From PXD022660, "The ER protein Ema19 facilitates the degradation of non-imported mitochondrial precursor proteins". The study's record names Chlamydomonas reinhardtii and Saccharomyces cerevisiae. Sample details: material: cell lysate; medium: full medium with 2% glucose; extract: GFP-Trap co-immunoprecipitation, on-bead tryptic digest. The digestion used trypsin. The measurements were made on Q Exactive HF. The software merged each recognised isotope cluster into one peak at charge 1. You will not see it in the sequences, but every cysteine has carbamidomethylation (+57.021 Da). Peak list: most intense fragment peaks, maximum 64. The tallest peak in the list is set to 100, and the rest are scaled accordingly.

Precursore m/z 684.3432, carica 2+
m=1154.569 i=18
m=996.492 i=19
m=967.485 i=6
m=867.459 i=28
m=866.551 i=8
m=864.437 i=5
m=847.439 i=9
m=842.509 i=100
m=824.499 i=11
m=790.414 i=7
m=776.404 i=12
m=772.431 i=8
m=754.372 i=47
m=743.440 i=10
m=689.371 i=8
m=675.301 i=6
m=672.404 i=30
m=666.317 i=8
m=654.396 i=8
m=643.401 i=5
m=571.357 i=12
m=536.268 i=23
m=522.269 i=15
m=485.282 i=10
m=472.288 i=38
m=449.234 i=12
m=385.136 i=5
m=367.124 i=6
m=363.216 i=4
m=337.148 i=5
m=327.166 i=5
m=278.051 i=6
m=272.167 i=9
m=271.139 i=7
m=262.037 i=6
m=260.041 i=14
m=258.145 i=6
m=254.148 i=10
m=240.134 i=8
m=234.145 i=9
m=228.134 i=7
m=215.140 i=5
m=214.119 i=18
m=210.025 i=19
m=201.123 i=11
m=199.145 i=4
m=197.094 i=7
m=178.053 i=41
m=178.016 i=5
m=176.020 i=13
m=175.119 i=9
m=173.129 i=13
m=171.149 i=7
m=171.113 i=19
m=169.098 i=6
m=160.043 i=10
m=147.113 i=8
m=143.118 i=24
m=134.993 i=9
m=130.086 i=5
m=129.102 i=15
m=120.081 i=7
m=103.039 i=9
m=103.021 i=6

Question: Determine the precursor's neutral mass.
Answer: The value is 1366.672 Da, the product of (m/z − 1.00728) and 2.

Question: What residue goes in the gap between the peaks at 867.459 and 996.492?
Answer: The match is glutamate (E): gap 129.033, residue mass 129.043.

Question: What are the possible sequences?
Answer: VNGTELAFSSQSK - 99%

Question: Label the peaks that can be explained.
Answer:
y7: 754.372
y8: 867.459
y5: 536.268
y9: 996.492
y11: 1154.569
b2: 214.119
y1-H2O: 129.102
y4: 449.234
y2: 234.145
y6-NH3: 666.317
y1: 147.113
b3: 271.139
imm. F: 120.081
b2-NH3: 197.094
y1-NH3: 130.086

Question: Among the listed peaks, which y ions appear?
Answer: y1, y2, y4, y5, y7, y8, y9 and y11.